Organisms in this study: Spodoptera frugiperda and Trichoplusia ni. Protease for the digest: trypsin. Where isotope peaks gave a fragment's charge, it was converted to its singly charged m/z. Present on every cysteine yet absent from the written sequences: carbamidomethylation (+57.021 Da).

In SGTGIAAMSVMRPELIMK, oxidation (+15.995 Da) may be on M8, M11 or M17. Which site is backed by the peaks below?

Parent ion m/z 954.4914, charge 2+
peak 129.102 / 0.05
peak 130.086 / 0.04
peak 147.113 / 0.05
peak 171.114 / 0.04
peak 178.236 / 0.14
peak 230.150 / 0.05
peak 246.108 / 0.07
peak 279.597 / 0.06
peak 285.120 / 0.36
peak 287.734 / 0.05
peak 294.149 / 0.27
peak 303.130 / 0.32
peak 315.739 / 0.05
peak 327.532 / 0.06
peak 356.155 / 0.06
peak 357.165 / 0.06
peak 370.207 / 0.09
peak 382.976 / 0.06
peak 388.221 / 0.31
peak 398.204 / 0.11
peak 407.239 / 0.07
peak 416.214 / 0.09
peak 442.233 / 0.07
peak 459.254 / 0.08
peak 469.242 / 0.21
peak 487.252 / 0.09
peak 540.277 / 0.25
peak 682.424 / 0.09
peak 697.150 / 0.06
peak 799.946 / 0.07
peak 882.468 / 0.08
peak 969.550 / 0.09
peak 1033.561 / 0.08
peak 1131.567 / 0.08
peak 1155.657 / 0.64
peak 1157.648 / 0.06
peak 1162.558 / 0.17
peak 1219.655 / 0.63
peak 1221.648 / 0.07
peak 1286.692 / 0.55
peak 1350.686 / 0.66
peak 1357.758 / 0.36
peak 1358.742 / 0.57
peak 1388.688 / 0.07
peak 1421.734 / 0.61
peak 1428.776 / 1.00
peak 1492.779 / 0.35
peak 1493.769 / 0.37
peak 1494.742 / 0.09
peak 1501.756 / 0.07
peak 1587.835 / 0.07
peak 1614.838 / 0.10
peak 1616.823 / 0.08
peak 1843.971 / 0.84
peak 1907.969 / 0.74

Modified at M17: SGTGIAAMSVMRPELIM[Oxidation]K. The evidence from y2 at 294.149, b15 at 1501.756 and b16 at 1614.838 fits M17 and not M11. The fragment evidence, y2 at 294.149, y10 at 1219.655 and b16 at 1614.838, agrees with M17 but not with M8.

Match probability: 0.99
Assignments: y13-64 at 1428.776, prec at 1907.969, y11 at 1350.686, y10-64 at 1155.657, y10 at 1219.655, y12 at 1421.734, y11-64 at 1286.692, b4-18 at 285.120, y13 at 1492.779, b4 at 303.130, a5 at 388.221, y2 at 294.149, b7-18 at 540.277, b6-18 at 469.242, b5-18 at 398.204, b16 at 1614.838, b5 at 416.214, b6 at 487.252, y8-64 at 969.550, y8 at 1033.561, y16^2+ at 882.468, a6 at 459.254, y14-18 at 1587.835, b15 at 1501.756, b3 at 246.108, y3 at 407.239, y1-18 at 129.102, y2-64 at 230.150, y1 at 147.113, int GI at 171.114, y1-17 at 130.086